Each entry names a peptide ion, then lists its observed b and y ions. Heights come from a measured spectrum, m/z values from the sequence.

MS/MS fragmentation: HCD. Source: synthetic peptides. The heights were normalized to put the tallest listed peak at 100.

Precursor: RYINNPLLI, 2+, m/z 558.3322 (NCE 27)
• mass: 132.102 i: 4 label: y1
• mass: 245.186 i: 21 label: y2
• mass: 331.174 i: 20 label: b5++
• mass: 379.701 i: 44 label: b6++
• mass: 436.243 i: 10 label: b7++
• mass: 455.323 i: 2 label: y4
• mass: 492.785 i: 3 label: b8++
• mass: 547.299 i: 4 label: b4
• mass: 661.342 i: 100 label: b5
• mass: 871.478 i: 62 label: b7
• mass: 984.562 i: 11 label: b8

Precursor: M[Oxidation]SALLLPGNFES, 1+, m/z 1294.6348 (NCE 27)
• mass: 235.075 i: 2 label: b2
• mass: 306.112 i: 2 label: b3
• mass: 419.196 i: 8 label: b4
• mass: 532.280 i: 16 label: b5
• mass: 645.364 i: 13 label: b6
• mass: 650.278 i: 100 label: y6
• mass: 763.362 i: 18 label: y7
• mass: 876.446 i: 1 label: y8
• mass: 1060.567 i: 2 label: y10

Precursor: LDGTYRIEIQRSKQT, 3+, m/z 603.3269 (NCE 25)
• mass: 120.066 i: 24 label: y1
• mass: 229.118 i: 27 label: b2
• mass: 248.124 i: 9 label: y2
• mass: 286.140 i: 5 label: b3
• mass: 430.751 i: 6 label: y7++
• mass: 474.743 i: 15 label: b8++
• mass: 619.352 i: 5 label: y5
• mass: 711.397 i: 11 label: y11++
• mass: 716.881 i: 5 label: b12++
• mass: 747.411 i: 5 label: y6
• mass: 761.920 i: 10 label: y12++
• mass: 780.928 i: 53 label: b13++
• mass: 790.431 i: 100 label: y13++
• mass: 844.958 i: 19 label: b14++
• mass: 847.945 i: 94 label: y14++
• mass: 948.479 i: 9 label: b8

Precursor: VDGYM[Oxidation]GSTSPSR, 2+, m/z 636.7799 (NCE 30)
• mass: 175.119 i: 5 label: y1
• mass: 215.103 i: 13 label: b2
• mass: 262.151 i: 2 label: y2
• mass: 272.124 i: 18 label: b3
• mass: 359.204 i: 25 label: y3
• mass: 419.690 i: 16 label: y8++
• mass: 435.187 i: 6 label: b4
• mass: 446.236 i: 18 label: y4
• mass: 501.221 i: 10 label: y9++
• mass: 529.732 i: 5 label: y10++
• mass: 547.283 i: 22 label: y5
• mass: 582.223 i: 4 label: b5
• mass: 587.246 i: 9 label: y11++
• mass: 634.315 i: 19 label: y6
• mass: 691.337 i: 100 label: y7
• mass: 838.372 i: 50 label: y8
• mass: 1001.436 i: 3 label: y9
• mass: 1058.457 i: 13 label: y10
• mass: 1173.484 i: 9 label: y11

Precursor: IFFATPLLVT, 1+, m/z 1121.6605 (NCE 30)
• mass: 261.160 i: 76 label: b2
• mass: 408.228 i: 48 label: b3
• mass: 479.265 i: 21 label: b4
• mass: 542.355 i: 100 label: y5
• mass: 580.313 i: 17 label: b5
• mass: 677.366 i: 19 label: b6
• mass: 790.450 i: 28 label: b7
• mass: 861.508 i: 12 label: y8
• mass: 903.534 i: 17 label: b8
• mass: 1002.602 i: 23 label: b9

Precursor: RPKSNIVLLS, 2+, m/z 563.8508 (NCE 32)
• mass: 106.050 i: 5 label: y1
• mass: 219.134 i: 36 label: y2
• mass: 254.161 i: 11 label: b2
• mass: 292.169 i: 2 label: b5++
• mass: 332.218 i: 5 label: y3
• mass: 348.711 i: 24 label: b6++
• mass: 382.256 i: 5 label: b3
• mass: 398.245 i: 45 label: b7++
• mass: 437.274 i: 1 label: y8++
• mass: 454.787 i: 74 label: b8++
• mass: 469.288 i: 2 label: b4
• mass: 511.329 i: 16 label: b9++
• mass: 583.331 i: 10 label: b5
• mass: 696.415 i: 38 label: b6
• mass: 795.484 i: 77 label: b7
• mass: 908.568 i: 100 label: b8
• mass: 1021.652 i: 3 label: b9

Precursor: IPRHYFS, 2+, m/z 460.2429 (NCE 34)
• mass: 106.050 i: 5 label: y1
• mass: 211.144 i: 3 label: b2
• mass: 252.656 i: 11 label: b4++
• mass: 253.118 i: 28 label: y2
• mass: 334.187 i: 23 label: b5++
• mass: 367.245 i: 15 label: b3
• mass: 403.701 i: 43 label: y6++
• mass: 407.722 i: 7 label: b6++
• mass: 504.304 i: 100 label: b4
• mass: 553.241 i: 5 label: y4
• mass: 667.367 i: 51 label: b5
• mass: 709.342 i: 12 label: y5
• mass: 806.394 i: 89 label: y6
• mass: 814.436 i: 2 label: b6

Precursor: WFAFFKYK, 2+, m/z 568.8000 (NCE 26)
• mass: 147.113 i: 7 label: y1
• mass: 310.176 i: 9 label: y2
• mass: 334.155 i: 32 label: b2
• mass: 405.192 i: 12 label: b3
• mass: 438.271 i: 4 label: y3
• mass: 475.760 i: 4 label: y7++
• mass: 552.261 i: 1 label: b4
• mass: 585.340 i: 10 label: y4
• mass: 732.408 i: 20 label: y5
• mass: 803.445 i: 100 label: y6
• mass: 950.513 i: 34 label: y7
• mass: 990.487 i: 1 label: b7

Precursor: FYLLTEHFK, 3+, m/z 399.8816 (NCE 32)
• mass: 147.113 i: 10 label: y1
• mass: 216.124 i: 2 label: y3++
• mass: 294.181 i: 33 label: y2
• mass: 311.139 i: 22 label: b2
• mass: 331.169 i: 6 label: y5++
• mass: 387.711 i: 8 label: y6++
• mass: 424.223 i: 4 label: b3
• mass: 431.240 i: 63 label: y3
• mass: 444.253 i: 2 label: y7++
• mass: 560.283 i: 22 label: y4
• mass: 661.330 i: 100 label: y5
• mass: 774.414 i: 74 label: y6
• mass: 887.499 i: 12 label: y7

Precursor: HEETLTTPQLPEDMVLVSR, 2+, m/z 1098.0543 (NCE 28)
• mass: 262.151 i: 9 label: y2
• mass: 267.109 i: 23 label: b2
• mass: 396.151 i: 14 label: b3
• mass: 474.303 i: 5 label: y4
• mass: 497.199 i: 14 label: b4
• mass: 610.283 i: 27 label: b5
• mass: 704.412 i: 9 label: y6
• mass: 711.331 i: 23 label: b6
• mass: 812.378 i: 45 label: b7
• mass: 1037.490 i: 9 label: b9
• mass: 1045.535 i: 41 label: y9
• mass: 1150.574 i: 18 label: b10
• mass: 1158.619 i: 9 label: y10
• mass: 1383.730 i: 100 label: y12
• mass: 1484.778 i: 23 label: y13
• mass: 1585.825 i: 18 label: y14

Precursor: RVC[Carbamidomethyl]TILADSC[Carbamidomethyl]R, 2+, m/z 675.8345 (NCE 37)
• mass: 175.119 i: 41 label: y1
• mass: 335.150 i: 7 label: y2
• mass: 422.182 i: 100 label: y3
• mass: 517.255 i: 6 label: b4
• mass: 537.209 i: 6 label: y4
• mass: 608.246 i: 9 label: y5
• mass: 630.339 i: 30 label: b5
• mass: 721.330 i: 13 label: y6
• mass: 743.423 i: 16 label: b6
• mass: 814.460 i: 12 label: b7
• mass: 834.414 i: 11 label: y7
• mass: 929.487 i: 76 label: b8
• mass: 935.461 i: 9 label: y8
• mass: 1016.519 i: 7 label: b9
• mass: 1095.492 i: 21 label: y9
• mass: 1176.550 i: 5 label: b10
• mass: 1194.561 i: 18 label: y10